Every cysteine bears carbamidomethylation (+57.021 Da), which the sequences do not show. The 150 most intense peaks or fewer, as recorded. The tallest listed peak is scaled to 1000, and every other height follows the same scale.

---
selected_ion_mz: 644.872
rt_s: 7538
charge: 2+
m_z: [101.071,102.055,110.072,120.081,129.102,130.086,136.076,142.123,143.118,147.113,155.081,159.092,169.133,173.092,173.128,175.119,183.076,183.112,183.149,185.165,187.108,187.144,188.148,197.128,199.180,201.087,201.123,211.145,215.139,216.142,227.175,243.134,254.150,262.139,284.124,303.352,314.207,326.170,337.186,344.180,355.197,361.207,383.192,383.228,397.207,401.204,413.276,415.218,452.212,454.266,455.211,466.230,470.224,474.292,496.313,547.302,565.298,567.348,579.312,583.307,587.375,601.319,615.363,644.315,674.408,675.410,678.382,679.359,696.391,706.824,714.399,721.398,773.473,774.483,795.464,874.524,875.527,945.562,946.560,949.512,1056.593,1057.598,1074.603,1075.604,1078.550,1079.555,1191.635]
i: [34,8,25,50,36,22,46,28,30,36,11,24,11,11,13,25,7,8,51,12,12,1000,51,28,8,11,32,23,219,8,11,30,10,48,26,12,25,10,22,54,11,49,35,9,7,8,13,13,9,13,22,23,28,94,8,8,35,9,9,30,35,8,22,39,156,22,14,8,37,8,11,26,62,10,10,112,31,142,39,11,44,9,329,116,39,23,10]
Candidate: TIEATVSILVDK, confident
Theoretical neutral mass: 1287.7286 Da
Explained intensity: 76%
Backbone bonds with an ion: 10 of 11
Neutral mass: 1287.729 Da
Fragment ions: a2 (187.144); y10 (1074.603); b2 (215.139); y6 (674.408); y9 (945.562); y10 iso1 (1075.604); y8 (874.524); y4 (474.292); y7 (773.473); b3 (344.180); a2 iso1 (188.148); y3 (361.207); y2 (262.139); y10-H2O (1056.593); y9 iso1 (946.560); y1 (147.113); y1-H2O (129.102); y5 (587.375); int TV (201.123); y8 iso1 (875.527); int IE (243.134); b2-H2O (197.128); int SIL (314.207); y1-NH3 (130.086); y6 iso1 (675.410); int TV-CO (173.128); b4 (415.218); int VSIL (413.276); int VS (187.108); int IL (227.175); int AT (173.092); int AT-H2O (155.081); int EA (201.087); y7 iso1 (774.483); b3-H2O (326.170); y10-H2O iso1 (1057.598); int EATV (401.204); b2 iso1 (216.142); int IL-CO (199.180); int TV-H2O (183.112); E immonium (102.055); b4-H2O (397.207); int EA-H2O (183.076)

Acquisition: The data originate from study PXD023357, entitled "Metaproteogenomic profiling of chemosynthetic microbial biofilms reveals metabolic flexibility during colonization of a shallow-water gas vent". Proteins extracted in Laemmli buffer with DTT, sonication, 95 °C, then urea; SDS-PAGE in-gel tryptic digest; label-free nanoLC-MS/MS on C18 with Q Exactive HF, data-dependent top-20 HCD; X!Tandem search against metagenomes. Sample conditions: organism: microbial mat metagenome (Epsilon- and Gammaproteobacteria); material: filamentous microbial biofilm; setting: shallow-water marine gas vent, about 3 m depth; extract: total protein, Laemmli buffer and urea, in-gel trypsin digest; method: label-free nanoLC-MS/MS, C18, Q Exactive HF, data-dependent acquisition. The protein sample was treated with trypsin for digestion.